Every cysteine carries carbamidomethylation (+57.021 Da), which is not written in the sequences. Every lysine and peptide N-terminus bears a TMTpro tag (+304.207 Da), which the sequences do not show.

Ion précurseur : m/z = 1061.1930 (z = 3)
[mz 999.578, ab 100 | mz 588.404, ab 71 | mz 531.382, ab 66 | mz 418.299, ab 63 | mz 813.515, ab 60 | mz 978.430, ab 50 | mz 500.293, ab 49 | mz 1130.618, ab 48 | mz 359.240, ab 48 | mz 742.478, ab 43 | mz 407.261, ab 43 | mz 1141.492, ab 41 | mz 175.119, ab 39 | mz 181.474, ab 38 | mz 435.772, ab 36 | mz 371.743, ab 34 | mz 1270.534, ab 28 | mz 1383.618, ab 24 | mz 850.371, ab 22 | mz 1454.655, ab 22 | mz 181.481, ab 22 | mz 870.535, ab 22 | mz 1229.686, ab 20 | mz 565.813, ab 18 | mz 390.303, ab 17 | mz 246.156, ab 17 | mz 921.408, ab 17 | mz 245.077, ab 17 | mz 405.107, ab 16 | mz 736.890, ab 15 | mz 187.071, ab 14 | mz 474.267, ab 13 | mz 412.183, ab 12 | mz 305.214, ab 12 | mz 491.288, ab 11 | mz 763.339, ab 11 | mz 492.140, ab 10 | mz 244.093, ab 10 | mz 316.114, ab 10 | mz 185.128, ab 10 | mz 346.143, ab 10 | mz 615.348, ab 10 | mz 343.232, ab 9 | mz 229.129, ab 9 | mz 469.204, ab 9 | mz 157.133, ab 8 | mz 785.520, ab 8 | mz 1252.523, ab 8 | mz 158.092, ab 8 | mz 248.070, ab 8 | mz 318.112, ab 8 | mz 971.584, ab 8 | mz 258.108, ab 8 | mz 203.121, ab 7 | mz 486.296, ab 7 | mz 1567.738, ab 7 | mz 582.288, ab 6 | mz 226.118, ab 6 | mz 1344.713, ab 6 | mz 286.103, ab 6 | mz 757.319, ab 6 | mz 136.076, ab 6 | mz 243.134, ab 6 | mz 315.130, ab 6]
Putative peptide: ILGPGAGEMVNEAALALEYGASCEDIAR (probable)
Molecular formula: C130[13C]7H222N34[15N]2O46S2 | Calculated monoisotopic mass: 3180.5756 Da | Precursor error: -5.8 ppm | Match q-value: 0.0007 | Cleavage: one end was not made by the enzyme | Residues the ladder does not order: P4-G5, N11-A14, C23-E24
Peak identities: b8 = 999.58; b3 = 588.40; b2 = 531.38; b1 = 418.30; b6 = 813.52; y9 = 978.43; b9 = 1130.62; y3 = 359.24; b5 = 742.48; y10 = 1141.49; y1 = 175.12; y11 = 1270.53; y12 = 1383.62; y7 = 850.37; y13 = 1454.66; b7 = 870.54; b10 = 1229.69; a1 = 390.30; y2 = 246.16; y8 = 921.41; int ED = 245.08; int CED = 405.11; int GE = 187.07; y4 = 474.27; int PGAGE = 412.18; whole tag = 305.21; y6 = 763.34; int SCED = 492.14; int NE = 244.09; int AL = 185.13; y2-NH3 = 229.13; int AL-CO = 157.13; a6 = 785.52; y11-H2O = 1252.52; y1-NH3 = 158.09; int SC = 248.07; int GEM = 318.11; a8 = 971.58; int AGE = 258.11; y14 = 1567.74; int PGA = 226.12; imm. Y = 136.08; int LE = 243.13; int NEA = 315.13

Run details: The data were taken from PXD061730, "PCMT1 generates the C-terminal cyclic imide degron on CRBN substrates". Species in the dataset: Homo sapiens and Mus musculus. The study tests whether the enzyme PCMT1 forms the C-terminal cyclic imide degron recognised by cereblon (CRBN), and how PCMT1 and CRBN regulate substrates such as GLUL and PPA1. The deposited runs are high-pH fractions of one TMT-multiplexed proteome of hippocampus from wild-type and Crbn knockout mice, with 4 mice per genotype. Recorded for this sample: run type: fraction series; material: hippocampus; tmt channels: wild type and Crbn knockout mice (4 each); fraction: 7. The peptides come from proteins digested with trypsin. Peptides were fragmented with HCD and the spectra were recorded on Orbitrap Eclipse.